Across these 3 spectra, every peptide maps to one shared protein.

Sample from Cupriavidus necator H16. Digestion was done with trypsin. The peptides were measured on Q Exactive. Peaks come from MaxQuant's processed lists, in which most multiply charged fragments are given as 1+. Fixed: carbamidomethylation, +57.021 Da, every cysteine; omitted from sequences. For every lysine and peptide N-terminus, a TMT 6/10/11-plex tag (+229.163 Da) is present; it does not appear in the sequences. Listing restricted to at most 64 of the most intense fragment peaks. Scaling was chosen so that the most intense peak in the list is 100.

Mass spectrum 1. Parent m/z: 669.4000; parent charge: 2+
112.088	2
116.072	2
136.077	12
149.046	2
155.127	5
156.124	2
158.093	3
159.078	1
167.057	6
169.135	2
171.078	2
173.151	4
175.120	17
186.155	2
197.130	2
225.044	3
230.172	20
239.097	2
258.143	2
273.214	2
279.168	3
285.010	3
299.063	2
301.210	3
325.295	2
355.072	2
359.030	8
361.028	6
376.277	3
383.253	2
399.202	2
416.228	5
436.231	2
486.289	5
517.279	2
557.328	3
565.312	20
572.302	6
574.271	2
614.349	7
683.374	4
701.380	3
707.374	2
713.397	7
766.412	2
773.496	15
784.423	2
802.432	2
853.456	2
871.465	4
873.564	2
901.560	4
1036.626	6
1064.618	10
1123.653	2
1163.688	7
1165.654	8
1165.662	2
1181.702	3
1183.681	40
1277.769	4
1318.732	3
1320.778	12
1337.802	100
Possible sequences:
1) AKDGAYVR, 95%
Matched peaks:
mz,ion
1337.802,precursor
230.172,intact tag
565.312,y5
175.120,y1
773.496,b3
136.077,Imm-Y
1064.618,b6
1163.688,b7
1036.626,a6
901.560,b5
301.210,b1
158.093,y1-NH3
112.088,Imm-R-NH3
273.214,a1
873.564,a5

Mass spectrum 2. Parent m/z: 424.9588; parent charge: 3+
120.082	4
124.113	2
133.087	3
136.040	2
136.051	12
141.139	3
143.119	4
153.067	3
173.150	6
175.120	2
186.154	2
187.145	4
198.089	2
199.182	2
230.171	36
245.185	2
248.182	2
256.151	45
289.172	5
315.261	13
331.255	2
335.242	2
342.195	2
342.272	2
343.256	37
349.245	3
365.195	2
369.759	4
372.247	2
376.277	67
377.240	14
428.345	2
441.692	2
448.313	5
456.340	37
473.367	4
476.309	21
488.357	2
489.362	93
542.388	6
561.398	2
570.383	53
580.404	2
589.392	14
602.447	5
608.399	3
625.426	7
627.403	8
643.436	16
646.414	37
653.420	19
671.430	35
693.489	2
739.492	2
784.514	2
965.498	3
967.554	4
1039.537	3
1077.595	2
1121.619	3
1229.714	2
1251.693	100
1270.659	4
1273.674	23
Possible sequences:
1) ILNTLLK, 98%
Matched peaks:
mz,ion
489.362,y2
376.277,y1
570.383,b3
456.340,b2
343.256,b1
230.171,intact tag
671.430,b4
653.420,b4-H2O
643.436,a4
315.261,a1
542.388,a3
602.447,y3
784.514,b5
428.345,a2
245.185,y2^2

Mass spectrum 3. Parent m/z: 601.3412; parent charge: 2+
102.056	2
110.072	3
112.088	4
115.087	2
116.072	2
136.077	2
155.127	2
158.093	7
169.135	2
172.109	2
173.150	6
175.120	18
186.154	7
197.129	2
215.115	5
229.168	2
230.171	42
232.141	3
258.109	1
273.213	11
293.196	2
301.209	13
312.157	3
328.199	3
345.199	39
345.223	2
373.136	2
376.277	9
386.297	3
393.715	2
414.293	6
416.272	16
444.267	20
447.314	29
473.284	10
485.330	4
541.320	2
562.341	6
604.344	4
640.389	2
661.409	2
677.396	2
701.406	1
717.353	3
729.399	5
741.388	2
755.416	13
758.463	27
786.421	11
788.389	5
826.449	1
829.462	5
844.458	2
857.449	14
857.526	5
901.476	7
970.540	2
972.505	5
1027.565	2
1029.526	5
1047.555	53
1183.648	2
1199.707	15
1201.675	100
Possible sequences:
1) ALADEGAIGR, 99%
Matched peaks:
mz,ion
1201.675,precursor
230.171,intact tag
175.120,y1
857.449,b7
301.209,b1
273.213,a1
786.421,b6
473.284,y5
158.093,y1-NH3
901.476,y9
414.293,b2
729.399,b5
215.115,y2-NH3
829.462,a7
788.389,y8
112.088,Imm-R-NH3
485.330,b3
717.353,y7
232.141,y2
328.199,y3-NH3
386.297,a2
102.056,Imm-E
970.540,b8
1027.565,b9
345.223,y3
373.136,internal-ADEG
258.109,internal-EGA
701.406,a5

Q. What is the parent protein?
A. Pyruvate dehydrogenase E1 component (pdhA, Q59097).

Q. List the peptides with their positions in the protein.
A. AKDGAYVR (334-341), ILNTLLK (508-514), ALADEGAIGR (864-873).

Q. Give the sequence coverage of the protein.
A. Together they cover 25 out of 895 residues (3%).